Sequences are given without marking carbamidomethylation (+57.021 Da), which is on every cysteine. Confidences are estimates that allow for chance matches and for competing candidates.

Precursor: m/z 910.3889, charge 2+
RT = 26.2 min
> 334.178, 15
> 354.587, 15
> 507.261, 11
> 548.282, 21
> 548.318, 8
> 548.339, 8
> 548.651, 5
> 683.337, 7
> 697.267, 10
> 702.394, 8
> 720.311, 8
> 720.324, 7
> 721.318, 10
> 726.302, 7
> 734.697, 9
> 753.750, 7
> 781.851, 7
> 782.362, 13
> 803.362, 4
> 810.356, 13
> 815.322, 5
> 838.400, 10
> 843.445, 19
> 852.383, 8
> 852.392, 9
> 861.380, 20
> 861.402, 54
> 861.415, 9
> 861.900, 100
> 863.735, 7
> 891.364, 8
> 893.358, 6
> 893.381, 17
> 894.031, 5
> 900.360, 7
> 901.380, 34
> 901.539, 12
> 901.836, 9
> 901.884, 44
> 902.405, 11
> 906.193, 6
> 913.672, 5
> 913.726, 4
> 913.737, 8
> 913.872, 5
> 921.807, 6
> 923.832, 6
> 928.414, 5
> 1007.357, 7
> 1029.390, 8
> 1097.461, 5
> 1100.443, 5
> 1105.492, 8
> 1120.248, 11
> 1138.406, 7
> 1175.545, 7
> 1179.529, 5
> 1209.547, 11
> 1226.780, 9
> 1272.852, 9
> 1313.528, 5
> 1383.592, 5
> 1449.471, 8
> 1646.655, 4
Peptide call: EYAENIGDGRS[Phospho]PEFR
Certainty: fairly confident, 90%
Mods: phosphorylation on S11 | Molecular formula: C74H111N22O30P | Precursor error: +3.2 ppm | Share of listed intensity explained: 39% | Cleavages seen: 4 of 14 | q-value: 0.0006 | Protein match: Beta-catenin-like protein 1 (CTNNBL1, Q8WYA6) | Residues: 535-549 | Species: Homo sapiens | Order taken from the database: E1-I6, G7-D8, G9-R10, P12-R15
Explained peaks: 548.282 [y4], 697.267 [y5-H2O], 720.311 [y12-NH3 2+], 720.324 [b6], 861.402 [p-H3PO4 2+], 861.900 [p-H3PO4 2+ isotope], 901.380 [p-H2O 2+], 901.884 [p-NH3 2+], 928.414 [y7], 1100.443 [y9], 1105.492 [b10]

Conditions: Biological source: Homo sapiens. Sample details: strain: HEK293T; material: cell lysate; extract: TiO2 phosphopeptide enrichment. Digestion of the proteins employed trypsin.